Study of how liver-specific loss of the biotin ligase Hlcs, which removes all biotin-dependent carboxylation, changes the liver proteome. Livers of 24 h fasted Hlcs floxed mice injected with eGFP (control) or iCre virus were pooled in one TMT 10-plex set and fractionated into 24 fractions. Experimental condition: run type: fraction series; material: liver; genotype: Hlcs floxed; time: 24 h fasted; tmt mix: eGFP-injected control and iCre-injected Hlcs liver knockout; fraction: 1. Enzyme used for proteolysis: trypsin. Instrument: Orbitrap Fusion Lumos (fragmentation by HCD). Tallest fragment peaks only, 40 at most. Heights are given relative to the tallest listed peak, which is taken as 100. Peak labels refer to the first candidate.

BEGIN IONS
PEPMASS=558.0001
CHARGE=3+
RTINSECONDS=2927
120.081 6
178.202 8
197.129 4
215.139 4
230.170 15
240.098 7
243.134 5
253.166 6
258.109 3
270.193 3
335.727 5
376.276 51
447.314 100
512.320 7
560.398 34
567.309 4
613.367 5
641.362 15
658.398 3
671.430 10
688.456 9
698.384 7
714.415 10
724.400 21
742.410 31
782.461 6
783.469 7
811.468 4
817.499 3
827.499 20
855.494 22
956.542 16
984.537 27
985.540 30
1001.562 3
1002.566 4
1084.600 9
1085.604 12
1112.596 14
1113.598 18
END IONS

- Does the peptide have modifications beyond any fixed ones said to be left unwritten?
  Yes, this peptide carries a TMT 6/10/11-plex tag on K12.

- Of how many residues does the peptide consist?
  Its length is 12 residues.

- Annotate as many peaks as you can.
  376.276 y1; 447.314 y2; 560.398 y3; 688.456 y4; 817.499 y5; 270.193 b2; 512.320 b4; 641.362 b5; 742.410 b6; 855.494 b7; 984.537 b8; 1112.596 b9; 671.430 y4-NH3; 253.166 b2-NH3; 724.400 b6-H2O; 613.367 a5; 714.415 a6; 827.499 a7; 956.542 a8; 1084.600 a9; 197.129 int. TL-H2O; 215.139 int. TL; 240.098 int. EQ-H2O; 243.134 int. LE; 258.109 int. EQ; 230.170 tag ion; 985.540 b8 M+1; 1113.598 b9 M+1

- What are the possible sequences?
  IRLEETLEQLAK[+229.1629] (confidence 0.99)

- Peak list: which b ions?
  b2, b4, b5, b6, b7, b8 and b9.

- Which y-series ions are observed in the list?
  y1, y2, y3, y4 and y5.

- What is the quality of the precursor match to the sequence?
  The error is +0.9 ppm, given a calculated m/z of 557.9996.